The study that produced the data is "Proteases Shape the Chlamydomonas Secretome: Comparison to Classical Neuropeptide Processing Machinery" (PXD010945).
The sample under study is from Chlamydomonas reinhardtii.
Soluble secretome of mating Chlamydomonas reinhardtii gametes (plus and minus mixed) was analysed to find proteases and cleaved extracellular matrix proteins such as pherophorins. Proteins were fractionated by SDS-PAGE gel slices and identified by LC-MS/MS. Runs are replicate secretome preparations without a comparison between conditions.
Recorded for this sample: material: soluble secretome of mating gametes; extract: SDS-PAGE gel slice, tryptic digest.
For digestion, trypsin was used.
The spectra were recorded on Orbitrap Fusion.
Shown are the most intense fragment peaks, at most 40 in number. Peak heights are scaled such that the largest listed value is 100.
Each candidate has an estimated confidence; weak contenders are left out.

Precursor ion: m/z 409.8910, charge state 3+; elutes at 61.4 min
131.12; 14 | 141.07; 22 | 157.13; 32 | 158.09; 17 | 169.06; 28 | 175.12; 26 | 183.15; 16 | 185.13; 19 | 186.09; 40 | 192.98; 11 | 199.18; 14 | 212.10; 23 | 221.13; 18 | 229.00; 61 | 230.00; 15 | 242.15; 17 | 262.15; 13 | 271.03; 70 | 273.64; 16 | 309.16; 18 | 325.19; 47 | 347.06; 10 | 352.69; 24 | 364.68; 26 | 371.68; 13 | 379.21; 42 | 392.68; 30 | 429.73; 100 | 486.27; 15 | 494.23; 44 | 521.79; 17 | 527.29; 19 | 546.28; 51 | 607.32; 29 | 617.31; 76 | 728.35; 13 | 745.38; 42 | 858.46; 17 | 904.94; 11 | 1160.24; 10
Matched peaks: 157.13 int AL-CO; 158.09 a2; 169.06 b2-NH3; 175.12 y1; 185.13 int AL; 186.09 b2; 242.15 int LQ; 262.15 y2; 273.64 y4 2+; 309.16 y5 2+; 364.68 y6-NH3 2+; 429.73 y7 2+; 486.27 y8 2+; 521.79 y9 2+; 546.28 y4; 617.31 y5; 728.35 y6-NH3; 745.38 y6; 858.46 y7
Rank 1: ANALLQAHFSR - 99%
Error: -0.7 ppm
Cleavages seen: 8 of 10
Taxon: Chlamydomonas reinhardtii
Precursor neutral mass: 1226.651 Da